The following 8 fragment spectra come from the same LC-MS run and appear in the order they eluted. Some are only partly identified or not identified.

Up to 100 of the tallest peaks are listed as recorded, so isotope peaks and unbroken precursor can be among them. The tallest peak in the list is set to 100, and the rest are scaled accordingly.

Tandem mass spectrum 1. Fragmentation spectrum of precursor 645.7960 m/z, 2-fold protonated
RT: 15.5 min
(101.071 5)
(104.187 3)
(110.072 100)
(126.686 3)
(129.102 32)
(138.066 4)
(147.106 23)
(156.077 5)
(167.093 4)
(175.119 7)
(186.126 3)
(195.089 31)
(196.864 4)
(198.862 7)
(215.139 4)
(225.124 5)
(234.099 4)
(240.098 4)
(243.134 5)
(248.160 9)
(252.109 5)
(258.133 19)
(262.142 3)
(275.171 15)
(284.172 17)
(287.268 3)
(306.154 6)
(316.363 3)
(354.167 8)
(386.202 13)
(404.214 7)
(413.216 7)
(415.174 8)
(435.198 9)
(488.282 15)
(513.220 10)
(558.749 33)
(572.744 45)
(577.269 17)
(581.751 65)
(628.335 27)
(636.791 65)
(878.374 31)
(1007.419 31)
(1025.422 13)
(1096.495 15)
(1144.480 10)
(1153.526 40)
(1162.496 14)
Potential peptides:
- HGGYKPTDEHK and a sodium ion in place of a proton (+21.982 Da), position not fixed by the fragments (90%)
Protein's organism: Gallus gallus
Assignments: y2 (284.172), y3 (413.216), y9 (1096.495), y10 (1153.526), y10^2+ (577.269), b2 (195.089), b3 (252.109), b4 (415.174), b8 (878.374), b9 (1007.419), b10 (1144.480), b10^2+ (572.744), y1-H2O (129.102), b3-H2O (234.099), a2 (167.093), p-H2O^2+ (636.791), imm H (110.072)

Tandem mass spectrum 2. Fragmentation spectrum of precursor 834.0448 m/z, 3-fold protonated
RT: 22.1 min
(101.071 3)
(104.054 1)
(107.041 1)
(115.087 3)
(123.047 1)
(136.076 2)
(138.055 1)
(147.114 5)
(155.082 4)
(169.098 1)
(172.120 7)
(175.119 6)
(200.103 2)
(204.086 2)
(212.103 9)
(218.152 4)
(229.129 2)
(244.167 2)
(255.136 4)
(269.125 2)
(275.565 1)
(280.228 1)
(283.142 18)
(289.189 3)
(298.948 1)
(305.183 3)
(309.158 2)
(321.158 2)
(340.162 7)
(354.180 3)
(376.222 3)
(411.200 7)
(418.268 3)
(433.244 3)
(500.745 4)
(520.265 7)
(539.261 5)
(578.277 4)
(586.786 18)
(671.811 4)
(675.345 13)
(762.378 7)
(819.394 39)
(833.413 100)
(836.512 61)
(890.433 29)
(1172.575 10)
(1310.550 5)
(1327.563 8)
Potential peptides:
- GGPAGAQSNSSGGAGGGGPGQAGSGGGAGSAAK via the M+1 peak (90%)
Assignments: y1 (147.114), y2 (218.152), y3 (289.189), y4 (376.222), y5 (433.244), y9 (675.345), y10 (762.378), y11 (819.394), y12 (890.433), y15 (1172.575), y15^2+ (586.786), b3 (212.103), b4 (283.142), b5 (340.162), b6 (411.200), b7 (539.261), b18 (1327.563), y13-H2O^2+ (500.745), y15-NH3^2+ (578.277), b18-NH3 (1310.550), internal-GP (155.082), internal-PA (169.098), internal-AQ (200.103), internal-GGGP (269.125), internal-PGQA (354.180), imm Q (101.071)

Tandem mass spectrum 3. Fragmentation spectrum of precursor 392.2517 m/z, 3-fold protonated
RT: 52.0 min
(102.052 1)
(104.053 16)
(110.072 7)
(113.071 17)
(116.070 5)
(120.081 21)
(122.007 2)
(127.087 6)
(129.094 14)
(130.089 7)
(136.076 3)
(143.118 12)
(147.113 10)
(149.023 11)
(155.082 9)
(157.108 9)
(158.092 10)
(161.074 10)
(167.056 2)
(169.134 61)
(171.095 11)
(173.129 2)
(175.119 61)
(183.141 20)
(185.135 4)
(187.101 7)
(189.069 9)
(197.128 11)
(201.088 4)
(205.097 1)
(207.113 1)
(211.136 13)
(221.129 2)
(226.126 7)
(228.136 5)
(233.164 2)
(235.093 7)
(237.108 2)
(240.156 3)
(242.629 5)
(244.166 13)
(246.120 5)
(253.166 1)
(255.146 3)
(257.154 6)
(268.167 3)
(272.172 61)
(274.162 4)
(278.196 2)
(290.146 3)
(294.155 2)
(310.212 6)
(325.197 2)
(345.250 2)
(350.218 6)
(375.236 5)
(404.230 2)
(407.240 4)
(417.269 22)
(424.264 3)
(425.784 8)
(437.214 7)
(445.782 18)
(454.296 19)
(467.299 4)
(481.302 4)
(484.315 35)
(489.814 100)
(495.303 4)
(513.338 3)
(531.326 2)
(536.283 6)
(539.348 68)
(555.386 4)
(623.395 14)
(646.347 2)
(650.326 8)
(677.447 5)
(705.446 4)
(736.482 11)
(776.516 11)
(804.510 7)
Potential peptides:
- PVAGPIRPIVR (99%)
Protein's organism: Gallus gallus
Assignments: y1 (175.119), y7^2+ (425.784), y8^2+ (454.296), y9^2+ (489.814), y10^2+ (539.348), b2 (197.128), b3 (268.167), y1-H2O (157.108), y1-NH3 (158.092), y4-NH3 (467.299), y5-NH3 (623.395), y6-NH3 (736.482), y7-NH3^2+ (417.269), y8-NH3^2+ (445.782), y9-NH3^2+ (481.302), b5-H2O (404.230), a2 (169.134), internal-GP-CO (127.087), internal-GP (155.082), internal-VAG (228.136), internal-PIV (310.212), internal-GPIR (424.264)

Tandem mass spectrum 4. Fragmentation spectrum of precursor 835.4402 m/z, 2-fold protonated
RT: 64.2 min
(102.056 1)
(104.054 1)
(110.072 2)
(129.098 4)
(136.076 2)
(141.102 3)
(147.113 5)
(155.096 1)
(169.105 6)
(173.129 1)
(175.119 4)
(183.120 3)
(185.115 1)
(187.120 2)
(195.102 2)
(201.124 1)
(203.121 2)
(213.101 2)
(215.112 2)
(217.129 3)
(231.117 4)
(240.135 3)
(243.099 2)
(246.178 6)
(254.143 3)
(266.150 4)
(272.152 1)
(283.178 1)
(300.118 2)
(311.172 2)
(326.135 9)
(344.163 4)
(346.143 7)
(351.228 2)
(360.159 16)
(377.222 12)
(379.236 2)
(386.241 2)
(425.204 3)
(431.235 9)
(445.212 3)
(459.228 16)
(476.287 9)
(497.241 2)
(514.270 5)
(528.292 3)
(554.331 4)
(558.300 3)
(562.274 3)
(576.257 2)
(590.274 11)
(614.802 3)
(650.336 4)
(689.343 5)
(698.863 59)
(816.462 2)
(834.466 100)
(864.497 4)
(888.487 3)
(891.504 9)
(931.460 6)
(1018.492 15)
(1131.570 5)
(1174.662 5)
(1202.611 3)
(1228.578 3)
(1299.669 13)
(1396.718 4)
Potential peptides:
- LSAPPALSTGTGSPAAGGR via the M+2 peak (99%)
Protein's organism: Gallus gallus
Assignments: y1 (175.119), y5 (431.235), y6 (528.292), y11 (931.460), y12 (1018.492), y13 (1131.570), y14 (1202.611), y15 (1299.669), y15^2+ (650.336), y16 (1396.718), y16^2+ (698.863), b2 (201.124), y2-NH3 (215.112), a2 (173.129), internal-PAA (240.135), internal-APP (266.150), internal-PPAL (379.236)

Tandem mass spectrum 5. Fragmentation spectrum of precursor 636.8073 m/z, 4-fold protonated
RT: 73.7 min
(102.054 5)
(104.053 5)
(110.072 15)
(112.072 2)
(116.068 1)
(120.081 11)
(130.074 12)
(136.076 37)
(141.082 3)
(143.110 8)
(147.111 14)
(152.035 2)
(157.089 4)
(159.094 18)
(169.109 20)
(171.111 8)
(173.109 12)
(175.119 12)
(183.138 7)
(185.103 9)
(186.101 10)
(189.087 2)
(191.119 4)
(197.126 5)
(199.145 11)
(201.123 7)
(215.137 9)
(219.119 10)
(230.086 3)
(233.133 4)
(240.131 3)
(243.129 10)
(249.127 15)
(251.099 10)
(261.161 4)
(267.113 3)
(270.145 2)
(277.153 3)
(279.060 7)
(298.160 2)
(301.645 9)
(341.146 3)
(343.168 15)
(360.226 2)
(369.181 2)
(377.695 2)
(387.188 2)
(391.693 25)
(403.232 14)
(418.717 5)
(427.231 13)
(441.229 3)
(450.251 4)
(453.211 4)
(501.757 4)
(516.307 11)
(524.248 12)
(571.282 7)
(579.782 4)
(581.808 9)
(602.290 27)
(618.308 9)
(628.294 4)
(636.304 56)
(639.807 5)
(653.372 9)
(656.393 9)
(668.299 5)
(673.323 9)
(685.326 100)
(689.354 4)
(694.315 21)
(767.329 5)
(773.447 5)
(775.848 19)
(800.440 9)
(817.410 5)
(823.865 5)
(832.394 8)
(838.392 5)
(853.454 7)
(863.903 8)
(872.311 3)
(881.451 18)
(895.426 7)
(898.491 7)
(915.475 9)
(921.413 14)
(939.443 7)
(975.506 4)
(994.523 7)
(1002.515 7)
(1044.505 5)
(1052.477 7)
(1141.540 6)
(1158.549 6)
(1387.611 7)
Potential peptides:
- TSRPENPVIYNN(+0.98)NEDFHIGQAK (55%)
- TSRPENPVIYN(+0.98)NNEDFHIGQAK (40%)
These differ only in where the modification sits.
Protein's organism: Gallus gallus
Assignments (top candidate): y1 (147.111), y4 (403.232), y5 (516.307), y6 (653.372), y7 (800.440), y8 (915.475), y9 (1044.505), y10 (1158.549), y10^2+ (579.782), y12 (1387.611), y12^2+ (694.315), y13^2+ (775.848), y14^2+ (832.394), b2 (189.087), b5 (571.282), b6 (685.326), b6^2+ (343.168), b7^2+ (391.693), b8 (881.451), b8^2+ (441.229), b9 (994.523), y2-NH3 (201.123), y10-NH3 (1141.540), y11-H2O^2+ (628.294), y13-NH3^2+ (767.329), y14-NH3^2+ (823.865), b6-NH3 (668.299), b15-H2O^2+ (863.903), a8 (853.454), internal-IY (277.153), internal-PEN (341.146), imm E (102.054), imm H (110.072), imm F (120.081), imm Y (136.076)

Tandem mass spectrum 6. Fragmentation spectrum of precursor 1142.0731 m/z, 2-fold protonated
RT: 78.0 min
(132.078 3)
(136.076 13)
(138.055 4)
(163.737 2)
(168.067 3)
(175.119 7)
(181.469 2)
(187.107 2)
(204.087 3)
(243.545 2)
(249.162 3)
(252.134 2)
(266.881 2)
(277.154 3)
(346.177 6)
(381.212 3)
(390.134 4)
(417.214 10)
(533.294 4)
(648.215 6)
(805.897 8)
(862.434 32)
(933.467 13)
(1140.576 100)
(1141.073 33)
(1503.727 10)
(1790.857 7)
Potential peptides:
- YLSAVSSAGTQGGAVAPMTGTVEK via the M+1 peak (60%)
Assignments: y5 (533.294), y8 (862.434), y9 (933.467), y16 (1503.727), b2 (277.154), b3-H2O (346.177), b4-H2O (417.214), a2 (249.162), internal-VS (187.107), imm Y (136.076)

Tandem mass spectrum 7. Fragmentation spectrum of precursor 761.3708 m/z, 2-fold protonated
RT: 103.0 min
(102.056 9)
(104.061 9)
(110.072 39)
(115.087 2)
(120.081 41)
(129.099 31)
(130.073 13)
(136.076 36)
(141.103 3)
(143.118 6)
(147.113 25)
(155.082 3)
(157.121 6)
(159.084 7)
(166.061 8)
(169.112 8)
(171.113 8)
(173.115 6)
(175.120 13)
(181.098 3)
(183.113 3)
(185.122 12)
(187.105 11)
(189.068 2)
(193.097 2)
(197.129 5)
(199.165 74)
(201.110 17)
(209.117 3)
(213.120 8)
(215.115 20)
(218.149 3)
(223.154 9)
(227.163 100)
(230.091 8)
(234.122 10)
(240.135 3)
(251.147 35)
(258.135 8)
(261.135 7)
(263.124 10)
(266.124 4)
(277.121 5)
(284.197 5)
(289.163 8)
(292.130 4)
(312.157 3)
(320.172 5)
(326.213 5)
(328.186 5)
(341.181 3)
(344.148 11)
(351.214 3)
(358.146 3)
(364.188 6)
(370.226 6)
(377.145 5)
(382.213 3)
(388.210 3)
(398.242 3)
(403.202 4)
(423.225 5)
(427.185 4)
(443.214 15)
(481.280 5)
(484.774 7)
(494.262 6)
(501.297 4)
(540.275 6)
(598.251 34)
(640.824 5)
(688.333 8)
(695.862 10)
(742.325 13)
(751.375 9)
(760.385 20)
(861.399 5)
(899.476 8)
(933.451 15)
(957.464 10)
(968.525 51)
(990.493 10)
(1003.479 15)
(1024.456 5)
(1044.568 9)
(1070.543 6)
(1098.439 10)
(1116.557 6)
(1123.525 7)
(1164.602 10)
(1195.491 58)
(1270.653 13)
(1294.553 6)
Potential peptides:
- ILVPEMNDDAFEK via the M+1 peak (99%)
Protein's organism: Gallus gallus
Assignments: y1 (147.113), y3 (423.225), y4 (494.262), y9 (1098.439), y10 (1195.491), y10^2+ (598.251), y11 (1294.553), imm E (102.056), imm F (120.081)

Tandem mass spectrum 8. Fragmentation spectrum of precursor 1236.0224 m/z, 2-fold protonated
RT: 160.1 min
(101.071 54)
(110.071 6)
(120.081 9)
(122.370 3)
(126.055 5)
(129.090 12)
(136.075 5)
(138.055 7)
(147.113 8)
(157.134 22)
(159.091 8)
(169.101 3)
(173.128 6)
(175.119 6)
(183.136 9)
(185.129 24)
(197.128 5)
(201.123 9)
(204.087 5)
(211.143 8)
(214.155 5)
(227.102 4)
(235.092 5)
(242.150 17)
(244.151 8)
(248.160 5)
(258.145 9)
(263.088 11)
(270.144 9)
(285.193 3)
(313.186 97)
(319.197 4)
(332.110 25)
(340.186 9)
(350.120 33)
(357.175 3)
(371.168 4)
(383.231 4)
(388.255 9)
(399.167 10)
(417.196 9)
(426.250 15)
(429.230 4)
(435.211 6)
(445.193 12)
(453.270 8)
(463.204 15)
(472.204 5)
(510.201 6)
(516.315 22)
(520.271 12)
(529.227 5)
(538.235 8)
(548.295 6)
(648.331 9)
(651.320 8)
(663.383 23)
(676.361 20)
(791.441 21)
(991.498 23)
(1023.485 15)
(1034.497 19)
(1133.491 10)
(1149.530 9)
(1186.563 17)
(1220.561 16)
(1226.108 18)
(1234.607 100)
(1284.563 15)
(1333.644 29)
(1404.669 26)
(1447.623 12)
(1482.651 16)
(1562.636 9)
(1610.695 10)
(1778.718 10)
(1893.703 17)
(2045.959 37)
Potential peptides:
- LC(+45.99)SLLDSEDYNTC(+45.99)EGAFGALQK via the M+2 peak (99%)
Protein's organism: Gallus gallus
Assignments: y1 (147.113), y3 (388.255), y5 (516.315), y6 (663.383), y8 (791.441), y12 (1284.563), y13 (1447.623), y16 (1778.718), b2 (263.088), b3 (350.120), b4 (463.204), y2-NH3 (258.145), b3-H2O (332.110), b4-H2O (445.193), a2 (235.092), a4 (435.211), internal-GAL (242.150), internal-ALQ (313.186), imm Q (101.071), imm F (120.081), imm Y (136.075)

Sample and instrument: Source species: Gallus gallus. Recorded for this sample: strain: specific-pathogen-free White Leghorn; material: spleen; time: 4 days post-infection. The protein sample was treated with trypsin for digestion. Recorded on Q Exactive.